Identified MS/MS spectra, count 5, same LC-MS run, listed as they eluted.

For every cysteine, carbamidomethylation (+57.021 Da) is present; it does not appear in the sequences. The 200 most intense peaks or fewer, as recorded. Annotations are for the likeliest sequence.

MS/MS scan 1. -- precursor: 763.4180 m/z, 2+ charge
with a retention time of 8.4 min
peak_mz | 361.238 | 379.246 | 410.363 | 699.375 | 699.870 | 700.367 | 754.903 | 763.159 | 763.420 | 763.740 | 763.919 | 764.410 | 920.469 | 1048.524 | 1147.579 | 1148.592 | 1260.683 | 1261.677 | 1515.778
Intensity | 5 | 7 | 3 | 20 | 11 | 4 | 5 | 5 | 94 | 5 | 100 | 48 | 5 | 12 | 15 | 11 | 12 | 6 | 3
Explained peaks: y8 at 920.469 | y9 +Q at 1048.524 | y10 +V at 1147.579 | y11 +I at 1260.683 | y12(2+) +H at 699.375 | b3 +KHI at 379.246 | b3-H2O at 361.238 | prec-NH3(2+) at 754.903 | prec(2+) at 763.420 | y12(2+) M+1 at 699.870 | y12(2+) M+2 at 700.367 | prec(2+) M+1 at 763.919 | y11 M+1 at 1261.677
Best candidate: KHIVQGCEASLKR
Assignment confidence: 0.90
Backbone bonds with an ion: 5 of 12; Protein match: Oxidoreductase, aldo/keto reductase family (MXAN_4003, Q1D590); Protein positions: 103-115; Organism: Myxococcus xanthus

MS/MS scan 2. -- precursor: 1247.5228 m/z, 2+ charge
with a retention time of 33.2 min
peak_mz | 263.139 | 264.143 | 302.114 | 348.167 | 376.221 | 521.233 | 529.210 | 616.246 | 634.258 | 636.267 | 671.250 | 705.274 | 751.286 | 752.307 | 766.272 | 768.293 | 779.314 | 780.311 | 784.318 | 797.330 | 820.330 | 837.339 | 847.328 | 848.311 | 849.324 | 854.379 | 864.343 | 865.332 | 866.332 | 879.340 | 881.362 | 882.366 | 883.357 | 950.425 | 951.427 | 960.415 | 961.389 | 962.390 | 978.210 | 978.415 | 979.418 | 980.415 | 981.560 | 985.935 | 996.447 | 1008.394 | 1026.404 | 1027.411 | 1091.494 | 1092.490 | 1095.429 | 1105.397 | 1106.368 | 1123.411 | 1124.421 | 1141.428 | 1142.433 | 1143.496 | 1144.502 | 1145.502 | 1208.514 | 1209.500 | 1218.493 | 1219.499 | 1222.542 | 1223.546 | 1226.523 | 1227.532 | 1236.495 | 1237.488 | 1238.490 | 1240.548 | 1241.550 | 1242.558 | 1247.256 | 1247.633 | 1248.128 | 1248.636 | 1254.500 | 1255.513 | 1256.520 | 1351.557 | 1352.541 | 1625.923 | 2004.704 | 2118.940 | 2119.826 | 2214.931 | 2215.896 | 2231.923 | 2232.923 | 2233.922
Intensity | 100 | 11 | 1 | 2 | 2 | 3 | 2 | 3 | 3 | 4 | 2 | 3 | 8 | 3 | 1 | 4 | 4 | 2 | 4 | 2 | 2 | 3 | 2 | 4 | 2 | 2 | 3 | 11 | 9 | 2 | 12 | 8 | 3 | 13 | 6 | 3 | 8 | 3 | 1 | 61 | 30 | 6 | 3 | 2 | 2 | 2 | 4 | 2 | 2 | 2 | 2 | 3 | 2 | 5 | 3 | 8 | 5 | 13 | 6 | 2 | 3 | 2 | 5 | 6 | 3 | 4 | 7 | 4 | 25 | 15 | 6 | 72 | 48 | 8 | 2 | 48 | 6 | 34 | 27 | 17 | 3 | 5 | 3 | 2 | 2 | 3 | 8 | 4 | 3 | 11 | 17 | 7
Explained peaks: y2 +PF at 263.139 | y3 +I at 376.221 | y10 at 1143.496 | y11 +P at 1240.548 | b9 at 634.258 | b10 +Y at 797.330 | b13 +GGD at 1026.404 | b14 +D at 1141.428 | b15 +I at 1254.500 | b16 +P at 1351.557 | b24 at 2231.923 | y11-H2O at 1222.542 | b8-H2O at 529.210 | b9-H2O at 616.246 | b10-H2O at 779.314 | b13-H2O at 1008.394 | b14-H2O at 1123.411 | b15-H2O at 1236.495 | internal-PPPND at 521.233 | internal-PPPNDD at 636.267 | y2 M+1 at 264.143 | b10-H2O M+1 at 780.311 | b13 M+1 at 1027.411 | b14-H2O M+1 at 1124.421 | b14 M+1 at 1142.433 | y10 M+1 at 1144.502 | y10 M+2 at 1145.502 | y11-H2O M+1 at 1223.546 | b15-H2O M+1 at 1237.488 | b15-H2O M+2 at 1238.490 | y11 M+1 at 1241.550 | y11 M+2 at 1242.558 | b15 M+1 at 1255.513 | b15 M+2 at 1256.520 | b24 M+1 at 2232.923 | b24 M+2 at 2233.922
Best candidate: GGGGFGGGSYGGDDIPPPNDDDNIPF
Assignment confidence: 0.90
Backbone bonds with an ion: 8 of 25; Protein match: Uncharacterized protein (MXAN_7354, Q1CVW1); Protein positions: 159-184; Organism: Myxococcus xanthus

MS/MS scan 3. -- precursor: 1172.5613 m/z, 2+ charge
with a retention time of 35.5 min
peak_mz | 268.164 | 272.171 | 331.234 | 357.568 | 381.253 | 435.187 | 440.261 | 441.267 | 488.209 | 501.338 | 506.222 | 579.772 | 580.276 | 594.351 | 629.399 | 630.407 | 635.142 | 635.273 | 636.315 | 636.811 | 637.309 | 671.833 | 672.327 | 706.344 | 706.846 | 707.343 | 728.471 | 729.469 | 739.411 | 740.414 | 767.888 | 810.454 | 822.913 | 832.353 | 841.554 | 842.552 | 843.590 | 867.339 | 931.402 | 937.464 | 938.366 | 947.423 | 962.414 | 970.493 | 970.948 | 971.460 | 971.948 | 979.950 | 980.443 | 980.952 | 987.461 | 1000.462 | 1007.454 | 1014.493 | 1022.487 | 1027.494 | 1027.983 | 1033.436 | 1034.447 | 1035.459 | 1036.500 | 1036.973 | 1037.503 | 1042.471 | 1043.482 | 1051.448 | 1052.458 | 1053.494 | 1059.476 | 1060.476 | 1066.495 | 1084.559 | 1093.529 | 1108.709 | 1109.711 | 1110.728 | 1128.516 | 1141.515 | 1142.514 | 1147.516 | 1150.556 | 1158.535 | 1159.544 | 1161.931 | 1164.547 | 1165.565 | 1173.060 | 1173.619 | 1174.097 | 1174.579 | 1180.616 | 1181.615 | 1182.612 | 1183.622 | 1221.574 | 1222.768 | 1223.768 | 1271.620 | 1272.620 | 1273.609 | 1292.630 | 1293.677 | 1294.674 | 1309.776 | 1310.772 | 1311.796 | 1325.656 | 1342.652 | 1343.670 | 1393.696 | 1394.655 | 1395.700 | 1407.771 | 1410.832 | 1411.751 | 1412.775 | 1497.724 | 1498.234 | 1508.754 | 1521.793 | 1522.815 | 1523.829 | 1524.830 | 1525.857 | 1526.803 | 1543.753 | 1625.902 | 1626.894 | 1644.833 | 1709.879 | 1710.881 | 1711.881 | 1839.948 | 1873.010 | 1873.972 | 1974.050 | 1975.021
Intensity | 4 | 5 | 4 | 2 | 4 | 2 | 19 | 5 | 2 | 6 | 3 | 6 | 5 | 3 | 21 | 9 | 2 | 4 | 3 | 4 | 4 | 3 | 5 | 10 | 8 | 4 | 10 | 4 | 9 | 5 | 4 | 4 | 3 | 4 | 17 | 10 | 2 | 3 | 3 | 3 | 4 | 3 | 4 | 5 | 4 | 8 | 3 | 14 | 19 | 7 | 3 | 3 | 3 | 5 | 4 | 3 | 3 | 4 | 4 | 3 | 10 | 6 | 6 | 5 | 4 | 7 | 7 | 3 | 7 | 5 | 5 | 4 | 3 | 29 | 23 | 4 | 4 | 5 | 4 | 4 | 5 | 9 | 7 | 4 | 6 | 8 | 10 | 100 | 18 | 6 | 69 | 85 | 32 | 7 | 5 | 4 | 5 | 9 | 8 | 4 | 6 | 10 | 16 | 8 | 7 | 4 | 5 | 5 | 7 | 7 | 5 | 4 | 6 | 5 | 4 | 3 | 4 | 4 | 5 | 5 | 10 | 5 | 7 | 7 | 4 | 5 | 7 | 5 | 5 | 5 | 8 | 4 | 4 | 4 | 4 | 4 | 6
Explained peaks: y4 at 440.261 | y7 +PTT at 739.411 | y8 +A at 810.454 | y9 +C at 970.493 | y11 +PL at 1180.616 | y12 +I at 1293.677 | y14 +DL at 1521.793 | y16 +GM at 1709.879 | b4 at 435.187 | b5 +A at 506.222 | b6 +E at 635.273 | b9 +GMD at 938.366 | b10 +L at 1051.448 | b11 +I at 1164.547 | y21-NH3(2+) at 1128.516 | b5-H2O at 488.209 | b10-H2O at 1033.436 | y4 M+1 at 441.267 | y7 M+1 at 740.414 | b10-H2O M+1 at 1034.447 | b10-H2O M+2 at 1035.459 | b10 M+1 at 1052.458 | y11 M+1 at 1181.615 | y11 M+2 at 1182.612 | y11 M+3 at 1183.622 | y12 M+1 at 1294.674 | y16 M+1 at 1710.881 | y16 M+2 at 1711.881
Best candidate: ATFDAEGMDLIPLCAPTTPPAR
Assignment confidence: 0.90
Backbone bonds with an ion: 11 of 21; Protein match: Tryptophan synthase alpha chain (trpA, Q1CZH2); Protein positions: 143-164; Organism: Myxococcus xanthus
Further peaks fit a co-eluting peptide: QSYQMGHGAVVIASITSCTNTSNPAVLVGAGILAK/3 at m/z 1172.60, with y3 at 331.234 | y7 at 629.399 | y8 at 728.471 | y9 at 841.554 | b10 at 1059.476 | y12 at 1108.709 | b11 at 1158.535 | b12 at 1271.620 | y15 at 1410.832 | y20 at 1974.050

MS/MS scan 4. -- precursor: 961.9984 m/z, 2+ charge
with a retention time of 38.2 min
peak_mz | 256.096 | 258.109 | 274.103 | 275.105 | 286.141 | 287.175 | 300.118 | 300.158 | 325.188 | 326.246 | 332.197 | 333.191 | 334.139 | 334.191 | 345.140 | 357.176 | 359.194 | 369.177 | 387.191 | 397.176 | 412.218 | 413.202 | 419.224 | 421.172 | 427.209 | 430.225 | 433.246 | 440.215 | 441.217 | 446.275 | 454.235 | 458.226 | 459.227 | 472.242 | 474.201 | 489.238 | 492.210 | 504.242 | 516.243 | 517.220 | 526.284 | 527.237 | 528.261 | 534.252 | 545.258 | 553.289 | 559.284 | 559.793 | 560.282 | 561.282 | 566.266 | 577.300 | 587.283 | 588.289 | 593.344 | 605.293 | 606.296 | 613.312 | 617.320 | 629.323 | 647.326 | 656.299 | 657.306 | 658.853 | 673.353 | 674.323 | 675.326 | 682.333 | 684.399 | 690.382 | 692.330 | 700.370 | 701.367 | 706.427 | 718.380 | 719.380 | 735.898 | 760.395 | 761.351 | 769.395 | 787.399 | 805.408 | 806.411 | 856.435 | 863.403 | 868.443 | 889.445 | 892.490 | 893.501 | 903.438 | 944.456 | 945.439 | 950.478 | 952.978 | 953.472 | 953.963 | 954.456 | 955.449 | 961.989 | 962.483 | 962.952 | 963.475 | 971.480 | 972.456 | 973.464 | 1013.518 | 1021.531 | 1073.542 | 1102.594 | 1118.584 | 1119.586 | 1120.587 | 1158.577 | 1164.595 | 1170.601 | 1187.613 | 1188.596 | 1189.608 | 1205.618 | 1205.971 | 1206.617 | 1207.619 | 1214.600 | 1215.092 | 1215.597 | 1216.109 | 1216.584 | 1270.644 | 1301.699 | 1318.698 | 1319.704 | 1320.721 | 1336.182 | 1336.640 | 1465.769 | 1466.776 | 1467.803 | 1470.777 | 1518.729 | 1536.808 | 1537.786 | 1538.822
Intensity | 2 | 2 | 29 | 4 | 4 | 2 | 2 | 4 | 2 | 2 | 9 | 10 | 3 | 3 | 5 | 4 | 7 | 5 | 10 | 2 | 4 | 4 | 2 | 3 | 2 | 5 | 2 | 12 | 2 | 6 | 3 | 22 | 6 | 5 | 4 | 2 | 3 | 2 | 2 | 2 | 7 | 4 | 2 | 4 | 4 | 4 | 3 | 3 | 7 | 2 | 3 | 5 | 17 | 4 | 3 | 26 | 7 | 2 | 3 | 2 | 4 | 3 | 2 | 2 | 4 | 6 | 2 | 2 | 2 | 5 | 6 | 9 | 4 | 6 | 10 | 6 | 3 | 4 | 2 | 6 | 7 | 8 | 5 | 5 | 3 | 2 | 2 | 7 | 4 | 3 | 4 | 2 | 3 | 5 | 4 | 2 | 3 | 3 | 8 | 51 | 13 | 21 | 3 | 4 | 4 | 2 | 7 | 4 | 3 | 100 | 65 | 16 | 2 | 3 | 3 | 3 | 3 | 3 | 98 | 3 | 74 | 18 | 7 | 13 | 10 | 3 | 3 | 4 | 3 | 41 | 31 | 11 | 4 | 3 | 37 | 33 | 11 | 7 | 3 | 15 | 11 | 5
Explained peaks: y3 +TGR at 333.191 | y4 +I at 446.275 | y5 +F at 593.344 | y6 +L at 706.427 | y8 +GE at 892.490 | y9 +E at 1021.531 | y10 +P at 1118.584 | y10(2+) at 559.793 | y11 +S at 1205.618 | y12 +L at 1318.698 | y13 +F at 1465.769 | y14 +A at 1536.808 | b3 +TGD at 274.103 | b4 +L at 387.191 | b5 +A at 458.226 | b6 +F at 605.293 | b7 +L at 718.380 | b8 +S at 805.408 | y11-H2O at 1187.613 | y11-NH3 at 1188.596 | y14-NH3(2+) at 760.395 | b3-H2O at 256.096 | b4-H2O at 369.177 | b5-H2O at 440.215 | b6-H2O at 587.283 | b7-H2O at 700.370 | b8-H2O at 787.399 | a4 at 359.194 | a6 at 577.300 | a7 at 690.382 | internal-GDL at 286.141 | internal-DLA at 300.158 | internal-LAF at 332.197 | internal-GDLA at 357.176 | b3 M+1 at 275.105 | y3 M+1 at 334.191 | b5-H2O M+1 at 441.217 | b5 M+1 at 459.227 | b6-H2O M+1 at 588.289 | b6 M+1 at 606.296 | b7-H2O M+1 at 701.367 | b7 M+1 at 719.380 | b8 M+1 at 806.411 | y8 M+1 at 893.501 | y10 M+1 at 1119.586 | y10 M+2 at 1120.587 | y11-NH3 M+1 at 1189.608 | y11 M+1 at 1206.617 | y11 M+2 at 1207.619 | y12 M+1 at 1319.704 | y13 M+1 at 1466.776
Best candidate: TGDLAFLSPEGELFITGR
Assignment confidence: 0.99
Backbone bonds with an ion: 12 of 17; Protein match: Non-ribosomal peptide synthase (MXAN_4532, Q1D3S3); Protein positions: 450-467; Organism: Myxococcus xanthus

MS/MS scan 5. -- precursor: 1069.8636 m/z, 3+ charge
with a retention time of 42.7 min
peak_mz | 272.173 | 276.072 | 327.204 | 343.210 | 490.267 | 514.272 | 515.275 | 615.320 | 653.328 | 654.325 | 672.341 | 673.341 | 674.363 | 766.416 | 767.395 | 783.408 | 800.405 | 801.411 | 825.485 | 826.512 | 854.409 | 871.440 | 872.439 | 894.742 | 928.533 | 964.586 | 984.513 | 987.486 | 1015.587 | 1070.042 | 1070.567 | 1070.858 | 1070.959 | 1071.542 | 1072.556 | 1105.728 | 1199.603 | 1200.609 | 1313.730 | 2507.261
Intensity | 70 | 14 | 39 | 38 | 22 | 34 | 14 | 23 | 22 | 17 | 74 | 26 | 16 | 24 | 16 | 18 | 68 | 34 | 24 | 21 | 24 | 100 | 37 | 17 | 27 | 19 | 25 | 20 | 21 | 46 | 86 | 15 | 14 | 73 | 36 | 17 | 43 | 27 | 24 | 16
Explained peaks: y2 +PR at 272.173 | y3 +A at 343.210 | y5 +GN at 514.272 | y6 +T at 615.320 | y7 +G at 672.341 | y8 +Q at 800.405 | y9 +A at 871.440 | y10 +L at 984.513 | y11 +S at 1071.542 | y12 +Q at 1199.603 | b3 +INV at 327.204 | b4 +Y at 490.267 | b5 +Y at 653.328 | b6 +L at 766.416 | y9-NH3 at 854.409 | y5 M+1 at 515.275 | y7 M+1 at 673.341 | y8 M+1 at 801.411 | y9 M+1 at 872.439 | y12 M+1 at 1200.609
Best candidate: INVYYLENANAEELASTLQSLAQGTGNAPR
Assignment confidence: 0.90
Backbone bonds with an ion: 14 of 29; Protein match: General secretion pathway protein D (gspD, Q1D9E0); Protein positions: 339-368; Organism: Myxococcus xanthus

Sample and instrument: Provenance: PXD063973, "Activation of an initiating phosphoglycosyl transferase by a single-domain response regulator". The sample under study is from Myxococcus xanthus DK 1622. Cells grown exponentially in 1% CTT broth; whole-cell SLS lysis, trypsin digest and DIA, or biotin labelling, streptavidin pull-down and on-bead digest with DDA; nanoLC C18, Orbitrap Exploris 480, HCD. Conditions of this sample: strain: DK1622 background; material: cells. The protease here was trypsin. Instrument = Orbitrap Exploris 480; fragmentation = HCD.